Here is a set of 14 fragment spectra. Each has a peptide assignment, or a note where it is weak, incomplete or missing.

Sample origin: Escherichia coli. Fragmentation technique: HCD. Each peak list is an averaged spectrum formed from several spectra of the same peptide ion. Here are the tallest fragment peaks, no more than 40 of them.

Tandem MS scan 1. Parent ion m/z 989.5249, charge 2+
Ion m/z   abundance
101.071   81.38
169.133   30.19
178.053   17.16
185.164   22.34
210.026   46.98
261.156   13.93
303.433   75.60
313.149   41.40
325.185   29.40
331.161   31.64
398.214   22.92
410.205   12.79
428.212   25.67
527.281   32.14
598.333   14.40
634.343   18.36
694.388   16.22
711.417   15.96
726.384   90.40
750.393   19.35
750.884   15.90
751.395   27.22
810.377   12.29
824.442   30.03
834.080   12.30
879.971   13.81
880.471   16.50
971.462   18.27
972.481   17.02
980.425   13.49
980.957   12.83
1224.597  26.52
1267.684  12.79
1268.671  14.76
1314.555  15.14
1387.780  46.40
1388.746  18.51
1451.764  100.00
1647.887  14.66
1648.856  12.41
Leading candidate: TTQPVPSPM[Oxidation]IQALTVHNK
Conf.: 0.90
Fragment assignments: 101.071 -> imm(Q), 261.156 -> y2, 313.149 -> b3-H2O, 325.185 -> QPV internal, 331.161 -> b3, 398.214 -> y3, 410.205 -> b4-H2O, 428.212 -> b4, 527.281 -> b5, 598.333 -> y5, 634.343 -> y11²⁺, 694.388 -> y6-NH3, 711.417 -> y6, 726.384 -> y13²⁺, 824.442 -> y15²⁺, 879.971 -> y16-NH3²⁺, 880.471 -> y16-NH3²⁺ isotope, 1387.780 -> y13-CH4SO, 1451.764 -> y13, 1647.887 -> y15

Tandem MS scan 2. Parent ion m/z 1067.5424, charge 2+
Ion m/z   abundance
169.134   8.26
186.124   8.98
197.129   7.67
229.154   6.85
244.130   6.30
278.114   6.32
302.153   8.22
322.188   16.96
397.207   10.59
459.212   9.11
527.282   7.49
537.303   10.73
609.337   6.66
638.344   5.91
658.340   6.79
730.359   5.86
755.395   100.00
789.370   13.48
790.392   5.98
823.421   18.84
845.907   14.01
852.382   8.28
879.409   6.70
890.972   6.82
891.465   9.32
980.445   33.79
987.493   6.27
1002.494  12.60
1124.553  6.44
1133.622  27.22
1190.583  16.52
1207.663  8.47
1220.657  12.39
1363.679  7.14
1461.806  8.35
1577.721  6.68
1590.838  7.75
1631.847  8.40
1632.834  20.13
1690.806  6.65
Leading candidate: TAEGGAEHVQPITGDNIVNVL
Conf.: 0.90
Fragment assignments: 789.370 -> b16²⁺, 845.907 -> b17²⁺, 852.382 -> b9, 980.445 -> b10, 1190.583 -> b12, 1577.721 -> b16, 1690.806 -> b17

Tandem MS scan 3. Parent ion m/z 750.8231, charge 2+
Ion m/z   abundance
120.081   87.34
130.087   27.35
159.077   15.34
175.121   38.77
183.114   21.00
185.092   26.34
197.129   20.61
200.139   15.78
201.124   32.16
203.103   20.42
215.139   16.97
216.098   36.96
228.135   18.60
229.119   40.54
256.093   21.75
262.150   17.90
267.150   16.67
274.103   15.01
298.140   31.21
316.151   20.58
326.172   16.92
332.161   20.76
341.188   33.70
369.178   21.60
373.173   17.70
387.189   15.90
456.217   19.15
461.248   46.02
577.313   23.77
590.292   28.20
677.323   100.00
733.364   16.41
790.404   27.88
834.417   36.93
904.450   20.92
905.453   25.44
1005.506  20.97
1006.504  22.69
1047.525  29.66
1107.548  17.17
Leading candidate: TTFFDN[Deamidated]GFNDHGK
Conf.: 0.55
Alternative assignments: TTFFDNGFN[Deamidated]DHGK [0.35]
Fragment assignments (best match): 120.081 -> imm(F), 130.087 -> y1-NH3, 185.092 -> b2-H2O, 203.103 -> b2, 332.161 -> b3-H2O, 341.188 -> y3, 456.217 -> y4

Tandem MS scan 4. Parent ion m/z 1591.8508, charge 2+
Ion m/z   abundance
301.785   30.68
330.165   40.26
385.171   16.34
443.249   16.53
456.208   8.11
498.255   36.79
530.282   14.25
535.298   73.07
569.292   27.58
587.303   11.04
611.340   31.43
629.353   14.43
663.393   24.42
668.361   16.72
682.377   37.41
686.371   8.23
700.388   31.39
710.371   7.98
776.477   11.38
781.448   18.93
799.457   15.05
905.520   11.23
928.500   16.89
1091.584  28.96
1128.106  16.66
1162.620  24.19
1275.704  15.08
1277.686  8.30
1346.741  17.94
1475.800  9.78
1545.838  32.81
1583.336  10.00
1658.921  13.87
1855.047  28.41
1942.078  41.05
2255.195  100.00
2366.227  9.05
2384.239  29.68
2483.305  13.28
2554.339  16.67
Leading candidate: TDLISVAVEPTDSPVIAQALAGEEIKPGPHK
Conf.: 0.99
Fragment assignments: 330.165 -> b3, 443.249 -> b4, 530.282 -> b5, 535.298 -> y5, 611.340 -> b6-H2O, 629.353 -> b6, 663.393 -> y6, 682.377 -> b7-H2O, 700.388 -> b7, 776.477 -> y7, 781.448 -> b8-H2O, 799.457 -> b8, 905.520 -> y8, 928.500 -> b9, 1091.584 -> y10, 1128.106 -> y22²⁺, 1162.620 -> y11, 1275.704 -> y12, 1277.686 -> y25²⁺, 1346.741 -> y13, 1545.838 -> y15, 1583.336 -> precursor-NH3²⁺, 1658.921 -> y16, 1855.047 -> y18, 1942.078 -> y19, 2255.195 -> y22, 2366.227 -> y23-H2O, 2384.239 -> y23, 2483.305 -> y24, 2554.339 -> y25

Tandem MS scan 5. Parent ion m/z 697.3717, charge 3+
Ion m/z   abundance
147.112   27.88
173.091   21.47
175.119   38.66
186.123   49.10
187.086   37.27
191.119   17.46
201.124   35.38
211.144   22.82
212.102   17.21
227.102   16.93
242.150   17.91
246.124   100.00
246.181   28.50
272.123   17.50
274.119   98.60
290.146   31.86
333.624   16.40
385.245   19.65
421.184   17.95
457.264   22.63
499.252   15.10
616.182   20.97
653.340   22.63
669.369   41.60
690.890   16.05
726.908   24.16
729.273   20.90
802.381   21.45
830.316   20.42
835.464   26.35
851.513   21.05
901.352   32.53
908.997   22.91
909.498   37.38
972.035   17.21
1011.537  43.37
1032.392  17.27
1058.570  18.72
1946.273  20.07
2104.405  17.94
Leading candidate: SWFAFALQKC[Carbamidomethyl]HELALLR
Conf.: 0.90
Fragment assignments: 175.119 -> y1, 246.124 -> a2, 274.119 -> b2, 290.146 -> AFA internal, 421.184 -> b3, 690.890 -> y11²⁺, 835.464 -> y14²⁺, 851.513 -> y7, 908.997 -> y15²⁺, 909.498 -> y15²⁺ isotope, 1011.537 -> y8

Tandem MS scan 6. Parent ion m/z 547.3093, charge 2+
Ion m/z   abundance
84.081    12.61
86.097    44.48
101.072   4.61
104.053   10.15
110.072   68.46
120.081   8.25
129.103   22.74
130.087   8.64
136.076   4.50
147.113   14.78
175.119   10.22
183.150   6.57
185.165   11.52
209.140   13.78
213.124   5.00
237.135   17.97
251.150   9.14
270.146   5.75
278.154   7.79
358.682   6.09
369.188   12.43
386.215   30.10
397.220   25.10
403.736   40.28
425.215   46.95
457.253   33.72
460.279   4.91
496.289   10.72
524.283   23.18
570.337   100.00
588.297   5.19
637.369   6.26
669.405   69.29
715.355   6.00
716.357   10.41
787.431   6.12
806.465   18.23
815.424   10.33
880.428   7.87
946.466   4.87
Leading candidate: SSLHVLAPGGR
Conf.: 0.99
Fragment assignments: 86.097 -> imm(L/I), 110.072 -> imm(H), 175.119 -> y1, 209.140 -> HV-CO internal, 237.135 -> HV internal, 251.150 -> LH internal, 270.146 -> b3-H2O, 369.188 -> y4-NH3, 386.215 -> y4, 397.220 -> a4, 403.736 -> y8²⁺, 425.215 -> b4, 457.253 -> y5, 460.279 -> y9²⁺, 496.289 -> a5, 524.283 -> b5, 570.337 -> y6, 637.369 -> b6, 669.405 -> y7, 806.465 -> y8

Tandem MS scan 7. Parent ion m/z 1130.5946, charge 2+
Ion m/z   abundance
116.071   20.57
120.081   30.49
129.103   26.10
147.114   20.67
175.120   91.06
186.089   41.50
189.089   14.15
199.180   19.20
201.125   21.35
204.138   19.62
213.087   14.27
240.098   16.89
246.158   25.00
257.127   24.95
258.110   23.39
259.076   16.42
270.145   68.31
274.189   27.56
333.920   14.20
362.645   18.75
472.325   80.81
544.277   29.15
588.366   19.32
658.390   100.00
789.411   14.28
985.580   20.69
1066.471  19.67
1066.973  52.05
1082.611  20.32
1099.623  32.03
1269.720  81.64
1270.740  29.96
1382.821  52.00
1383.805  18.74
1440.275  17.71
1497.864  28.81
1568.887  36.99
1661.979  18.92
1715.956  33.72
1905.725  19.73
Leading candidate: STVAN[Deamidated]AFADLGINVIDADIIAR
Conf.: 0.99
Fragment assignments: 120.081 -> imm(F), 175.120 -> y1, 189.089 -> b2, 201.125 -> TV internal, 246.158 -> y2, 258.110 -> AN[Deamidated]A internal, 270.145 -> b3-H2O, 472.325 -> y4, 658.390 -> y6, 985.580 -> y9, 1082.611 -> y10-NH3, 1099.623 -> y10, 1269.720 -> y12, 1270.740 -> y12 isotope, 1382.821 -> y13, 1383.805 -> y13 isotope, 1497.864 -> y14, 1568.887 -> y15, 1715.956 -> y16

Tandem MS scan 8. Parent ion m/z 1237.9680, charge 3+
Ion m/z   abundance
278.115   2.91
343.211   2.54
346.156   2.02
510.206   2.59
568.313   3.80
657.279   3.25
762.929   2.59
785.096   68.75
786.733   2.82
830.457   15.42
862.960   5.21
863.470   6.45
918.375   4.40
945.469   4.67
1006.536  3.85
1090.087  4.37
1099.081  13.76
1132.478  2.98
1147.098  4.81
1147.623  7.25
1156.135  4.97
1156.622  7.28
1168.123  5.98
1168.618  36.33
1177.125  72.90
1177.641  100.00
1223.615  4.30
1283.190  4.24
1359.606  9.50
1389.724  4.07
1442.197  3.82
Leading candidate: TMYNFNFNVLDPYIVRPVAVAWRDYVPQPAR
Conf.: 0.90
Fragment assignments: 278.115 -> YN internal, 343.211 -> y3, 510.206 -> b4, 568.313 -> y5, 657.279 -> b5, 830.457 -> y7, 862.960 -> y15²⁺, 863.470 -> y15²⁺ isotope, 918.375 -> b7, 945.469 -> y8, 1168.123 -> y20-H2O²⁺, 1168.618 -> b20-H2O²⁺, 1177.125 -> y20²⁺, 1177.641 -> b20²⁺, 1359.606 -> b11

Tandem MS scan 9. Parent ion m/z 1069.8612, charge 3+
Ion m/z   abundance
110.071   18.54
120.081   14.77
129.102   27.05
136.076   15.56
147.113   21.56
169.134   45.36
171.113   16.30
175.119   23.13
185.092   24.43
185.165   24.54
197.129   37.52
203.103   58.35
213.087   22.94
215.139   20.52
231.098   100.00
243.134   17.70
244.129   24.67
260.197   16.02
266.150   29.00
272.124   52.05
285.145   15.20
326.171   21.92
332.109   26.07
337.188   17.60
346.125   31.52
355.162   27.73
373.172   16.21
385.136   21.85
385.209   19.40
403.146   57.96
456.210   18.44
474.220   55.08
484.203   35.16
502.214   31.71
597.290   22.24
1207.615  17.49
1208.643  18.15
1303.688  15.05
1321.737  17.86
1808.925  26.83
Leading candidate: TEDGVLVDESPVSAPLDYLHGHGSLISGLET
Conf.: 0.60
Fragment assignments: 110.071 -> imm(H), 136.076 -> imm(Y), 169.134 -> PV-CO internal, 171.113 -> GL internal, 185.092 -> SP internal, 197.129 -> PV internal, 203.103 -> a2, 213.087 -> b2-H2O, 215.139 -> LE-CO internal, 231.098 -> b2, 243.134 -> LE internal, 272.124 -> DGV internal, 326.171 -> PLD internal, 332.109 -> DES internal, 346.125 -> b3, 385.136 -> b4-H2O, 385.209 -> DGVL internal, 403.146 -> b4, 474.220 -> a5, 484.203 -> b5-H2O, 502.214 -> b5, 597.290 -> b6-H2O, 1207.615 -> y12, 1808.925 -> y17

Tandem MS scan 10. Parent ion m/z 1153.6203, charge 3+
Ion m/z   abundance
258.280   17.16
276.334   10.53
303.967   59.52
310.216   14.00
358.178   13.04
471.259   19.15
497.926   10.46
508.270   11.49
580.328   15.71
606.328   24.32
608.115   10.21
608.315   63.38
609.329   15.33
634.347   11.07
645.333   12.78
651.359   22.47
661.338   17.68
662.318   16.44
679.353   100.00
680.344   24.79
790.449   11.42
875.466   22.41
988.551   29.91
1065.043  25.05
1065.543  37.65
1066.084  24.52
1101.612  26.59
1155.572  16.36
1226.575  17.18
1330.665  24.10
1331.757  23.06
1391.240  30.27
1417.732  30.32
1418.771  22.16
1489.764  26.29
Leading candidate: TAANLHAPVIIAGTPGTFTHAGTENLLALVSAMAK
Conf.: 0.90
Fragment assignments: 310.216 -> PVI internal, 358.178 -> b4, 471.259 -> b5, 580.328 -> a6, 606.328 -> y6, 608.315 -> b6, 609.329 -> b6 isotope, 651.359 -> a7, 661.338 -> b7-H2O, 662.318 -> b7-NH3, 679.353 -> b7, 790.449 -> y8, 875.466 -> b9, 988.551 -> b10, 1065.043 -> y21²⁺, 1065.543 -> y21²⁺ isotope, 1101.612 -> b11, 1417.732 -> y14, 1418.771 -> b29-NH3²⁺

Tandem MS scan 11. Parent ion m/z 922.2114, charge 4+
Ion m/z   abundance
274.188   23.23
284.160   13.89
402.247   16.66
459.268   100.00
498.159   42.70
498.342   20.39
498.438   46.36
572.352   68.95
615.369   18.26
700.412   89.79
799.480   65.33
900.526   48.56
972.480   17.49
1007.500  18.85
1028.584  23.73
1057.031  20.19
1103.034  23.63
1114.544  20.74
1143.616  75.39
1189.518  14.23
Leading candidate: TTVN[Deamidated]GGTVHFKGEVVNAAC[Carbamidomethyl]AVDAGSVDQTVQLGQVR
Conf.: 0.70
Alternative assignments: TTVNGGTVHFKGEVVN[Deamidated]AAC[Carbamidomethyl]AVDAGSVDQTVQLGQVR [0.20]
Fragment assignments (best match): 274.188 -> y2, 284.160 -> b3-H2O, 402.247 -> y3, 459.268 -> y4, 572.352 -> y5, 700.412 -> y6, 799.480 -> y7, 900.526 -> y8, 1028.584 -> y9

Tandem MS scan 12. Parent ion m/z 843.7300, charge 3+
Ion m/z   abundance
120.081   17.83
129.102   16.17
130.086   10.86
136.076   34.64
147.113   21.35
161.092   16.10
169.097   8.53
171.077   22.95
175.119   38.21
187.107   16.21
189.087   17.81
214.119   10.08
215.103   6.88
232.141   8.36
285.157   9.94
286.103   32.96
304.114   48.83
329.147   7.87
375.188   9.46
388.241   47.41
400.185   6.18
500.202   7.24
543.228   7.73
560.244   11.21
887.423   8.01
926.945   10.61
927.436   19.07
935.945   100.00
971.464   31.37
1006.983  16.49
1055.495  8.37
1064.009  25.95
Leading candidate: TSDVNAAPGYQNFVGFETGAN[Deamidated]GRR
Conf.: 0.90
Fragment assignments: 120.081 -> imm(F), 136.076 -> imm(Y), 161.092 -> a2, 169.097 -> AP internal, 171.077 -> b2-H2O, 175.119 -> y1, 187.107 -> DV-CO internal, 189.087 -> b2, 214.119 -> VN internal, 215.103 -> DV internal, 285.157 -> VNA internal, 286.103 -> b3-H2O, 304.114 -> b3, 329.147 -> DVN internal, 388.241 -> y3, 400.185 -> DVNA internal, 500.202 -> b5-NH3, 560.244 -> PGYQN internal, 887.423 -> y16²⁺, 926.945 -> y17-H2O²⁺, 927.436 -> y17-NH3²⁺, 935.945 -> y17²⁺, 971.464 -> y18²⁺, 1006.983 -> y19²⁺, 1055.495 -> y20-NH3²⁺, 1064.009 -> y20²⁺

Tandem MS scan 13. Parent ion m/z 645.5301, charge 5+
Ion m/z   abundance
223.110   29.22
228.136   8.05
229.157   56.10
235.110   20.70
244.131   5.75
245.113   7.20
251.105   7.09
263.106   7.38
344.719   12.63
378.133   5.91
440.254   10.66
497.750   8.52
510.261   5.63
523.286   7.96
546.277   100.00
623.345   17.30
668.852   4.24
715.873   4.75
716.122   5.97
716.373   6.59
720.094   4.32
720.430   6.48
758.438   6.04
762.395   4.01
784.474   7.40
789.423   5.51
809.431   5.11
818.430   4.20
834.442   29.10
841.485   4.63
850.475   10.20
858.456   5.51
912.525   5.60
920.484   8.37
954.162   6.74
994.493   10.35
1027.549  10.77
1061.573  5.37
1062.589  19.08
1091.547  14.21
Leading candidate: SYITGEFGHMRLPVDALTMMGLDFPLRR
Conf.: 0.90
Fragment assignments: 223.110 -> a2, 251.105 -> b2, 344.719 -> y5²⁺, 668.852 -> y11²⁺, 809.431 -> y21³⁺, 818.430 -> y14²⁺, 858.456 -> y22³⁺, 920.484 -> y24³⁺, 954.162 -> y25³⁺

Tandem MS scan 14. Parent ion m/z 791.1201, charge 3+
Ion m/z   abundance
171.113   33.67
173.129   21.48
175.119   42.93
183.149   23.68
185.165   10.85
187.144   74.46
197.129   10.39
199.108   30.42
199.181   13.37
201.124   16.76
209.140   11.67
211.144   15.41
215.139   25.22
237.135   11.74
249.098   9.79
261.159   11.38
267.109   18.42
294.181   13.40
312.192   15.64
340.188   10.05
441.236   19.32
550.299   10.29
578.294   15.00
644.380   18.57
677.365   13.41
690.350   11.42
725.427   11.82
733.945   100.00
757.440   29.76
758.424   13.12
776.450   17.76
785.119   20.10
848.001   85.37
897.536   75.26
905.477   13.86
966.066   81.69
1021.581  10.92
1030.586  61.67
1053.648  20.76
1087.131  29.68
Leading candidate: TPIEHVLDTGVRPINALLTVGR
Conf.: 0.90
Fragment assignments: 171.113 -> a2, 173.129 -> TV-CO internal, 175.119 -> y1, 183.149 -> PI-CO internal, 187.144 -> LT-CO internal, 197.129 -> LT-H2O internal, 199.108 -> b2, 201.124 -> TV internal, 209.140 -> HV-CO internal, 211.144 -> PI internal, 215.139 -> LT internal, 237.135 -> HV internal, 249.098 -> EH-H2O internal, 267.109 -> EH internal, 294.181 -> b3-H2O, 312.192 -> b3, 340.188 -> PIE internal, 441.236 -> b4, 550.299 -> a5, 578.294 -> b5, 677.365 -> b6, 725.427 -> y14-NH3²⁺, 733.945 -> y14²⁺, 757.440 -> y21³⁺, 785.119 -> precursor-H2O³⁺, 848.001 -> y16²⁺, 897.536 -> y17²⁺, 905.477 -> b8, 966.066 -> y18²⁺, 1021.581 -> y19-H2O²⁺, 1030.586 -> y19²⁺, 1053.648 -> y10, 1087.131 -> y20²⁺